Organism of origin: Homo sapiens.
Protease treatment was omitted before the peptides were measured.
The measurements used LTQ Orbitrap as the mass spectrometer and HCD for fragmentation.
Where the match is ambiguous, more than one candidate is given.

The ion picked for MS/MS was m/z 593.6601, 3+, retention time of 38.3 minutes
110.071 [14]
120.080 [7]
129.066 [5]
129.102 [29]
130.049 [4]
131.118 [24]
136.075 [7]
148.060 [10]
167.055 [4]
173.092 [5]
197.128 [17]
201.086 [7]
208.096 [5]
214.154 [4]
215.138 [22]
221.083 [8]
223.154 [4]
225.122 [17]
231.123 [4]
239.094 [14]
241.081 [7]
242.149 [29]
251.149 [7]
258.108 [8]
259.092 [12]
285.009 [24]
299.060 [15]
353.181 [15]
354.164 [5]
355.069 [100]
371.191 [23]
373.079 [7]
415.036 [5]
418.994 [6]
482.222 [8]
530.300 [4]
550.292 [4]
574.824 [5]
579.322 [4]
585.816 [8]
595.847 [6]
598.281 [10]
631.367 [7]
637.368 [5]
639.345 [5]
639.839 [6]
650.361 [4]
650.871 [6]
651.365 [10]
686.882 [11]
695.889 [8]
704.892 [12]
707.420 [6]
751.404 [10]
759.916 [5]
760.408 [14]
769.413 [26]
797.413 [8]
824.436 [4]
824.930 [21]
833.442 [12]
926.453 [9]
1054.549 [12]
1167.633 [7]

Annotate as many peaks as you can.
mz,ion
110.071,imm. H
130.049,y1-H2O
148.060,y1
173.092,internal-EA-CO
201.086,internal-EA
214.154,a2
223.154,internal-HI-CO
225.122,b2-NH3
242.149,b2
251.149,internal-HI
258.108,internal-QE
259.092,y2-H2O
353.181,b3-H2O
354.164,b3-NH3
371.191,b3
598.281,y5
639.345,y11-H2O++
639.839,y11-NH3++
650.871,b11-H2O++
651.365,b11-NH3++
695.889,y12-H2O++
704.892,y12++
760.408,y13-H2O++
769.413,y13++
797.413,y7
824.436,y14-H2O++
824.930,y14-NH3++
833.442,y14++
926.453,y8
1054.549,y9
1167.633,y10

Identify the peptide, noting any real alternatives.
LQEIQLKEAKHIAEE [secure]

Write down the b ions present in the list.
b2 and b3.

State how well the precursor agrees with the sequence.
The error is +0.6 ppm relative to the theoretical m/z of 593.6597.